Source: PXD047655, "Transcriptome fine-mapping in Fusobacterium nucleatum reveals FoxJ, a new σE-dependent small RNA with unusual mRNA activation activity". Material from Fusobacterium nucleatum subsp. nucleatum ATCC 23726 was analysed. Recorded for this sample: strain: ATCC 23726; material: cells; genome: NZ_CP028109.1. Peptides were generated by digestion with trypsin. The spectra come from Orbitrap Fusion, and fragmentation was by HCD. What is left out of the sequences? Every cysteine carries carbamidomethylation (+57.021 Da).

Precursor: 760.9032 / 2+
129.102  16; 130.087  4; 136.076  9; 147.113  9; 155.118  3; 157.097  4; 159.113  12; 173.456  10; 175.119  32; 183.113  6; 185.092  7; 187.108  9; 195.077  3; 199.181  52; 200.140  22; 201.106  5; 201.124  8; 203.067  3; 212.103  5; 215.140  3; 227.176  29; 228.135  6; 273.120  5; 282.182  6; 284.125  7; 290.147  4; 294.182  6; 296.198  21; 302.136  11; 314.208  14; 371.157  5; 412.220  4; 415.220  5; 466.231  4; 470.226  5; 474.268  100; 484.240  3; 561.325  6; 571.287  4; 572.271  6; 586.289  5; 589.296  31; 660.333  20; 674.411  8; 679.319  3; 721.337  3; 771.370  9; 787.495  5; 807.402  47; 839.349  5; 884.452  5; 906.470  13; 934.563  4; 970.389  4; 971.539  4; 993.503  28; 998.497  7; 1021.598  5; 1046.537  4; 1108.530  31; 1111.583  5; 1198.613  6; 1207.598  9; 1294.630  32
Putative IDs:
- ILSVDSVFADAIDR [99%]
Mods: none; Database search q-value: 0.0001; From protein: Ribose-phosphate pyrophosphokinase (prs, A0A323TZG8); Residues: 291-304; Measured neutral mass: 1519.792 Da
Annotated peaks:
m/z 159.11: int SV-28
m/z 175.12: y1
m/z 183.11: int LS-18
m/z 187.11: int SV
m/z 199.18: a2
m/z 201.12: int LS
m/z 203.07: int DS
m/z 227.18: b2
m/z 273.12: y2-17
m/z 284.13: int SVD-18
m/z 290.15: y2
m/z 296.20: b3-18
m/z 302.14: int SVD
m/z 314.21: b3
m/z 415.22: int LSVD
m/z 474.27: y4
m/z 571.29: y5-18
m/z 572.27: y5-17
m/z 589.30: y5
m/z 660.33: y6
m/z 807.40: y7
m/z 906.47: y8
m/z 993.50: y9
m/z 1108.53: y10
m/z 1207.60: y11
m/z 1294.63: y12
Looks chimeric with: NLPSLNINAYEFK (2+), giving y1 147.11, b2 228.14, y2 294.18, b4 412.22, y4 586.29, y6 771.37, y7 884.45, y8 998.50, y9 1111.58, y10 1198.61